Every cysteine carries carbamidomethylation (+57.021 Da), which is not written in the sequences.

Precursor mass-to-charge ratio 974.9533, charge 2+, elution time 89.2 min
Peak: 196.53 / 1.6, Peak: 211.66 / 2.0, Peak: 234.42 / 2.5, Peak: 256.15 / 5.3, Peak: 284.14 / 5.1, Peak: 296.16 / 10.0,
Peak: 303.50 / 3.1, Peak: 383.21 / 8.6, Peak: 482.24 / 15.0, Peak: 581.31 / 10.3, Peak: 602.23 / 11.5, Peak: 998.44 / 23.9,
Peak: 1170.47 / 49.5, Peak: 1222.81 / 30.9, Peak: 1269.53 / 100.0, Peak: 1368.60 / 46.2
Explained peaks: 1170.47 y11, 1269.53 y12, 1368.60 y13, 296.16 b3, 482.24 b4, 581.31 b5, 256.15 int(PW-CO), 284.14 int(PW), 383.21 int(PWV)
Putative peptide: (fo)-GLPWVVVGDENYGEGSSR (35%) / anything else (65%)
Measured neutral mass: 1947.892 Da

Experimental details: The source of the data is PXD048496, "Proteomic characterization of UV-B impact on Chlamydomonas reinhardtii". The sample was sourced from Chlamydomonas reinhardtii. The sample: material: cells, membrane-enriched pellet; treatment: control (UV-B blocked); time: 16 h; medium: High Salt Medium. Digested with trypsin. Measured on Q Exactive HF.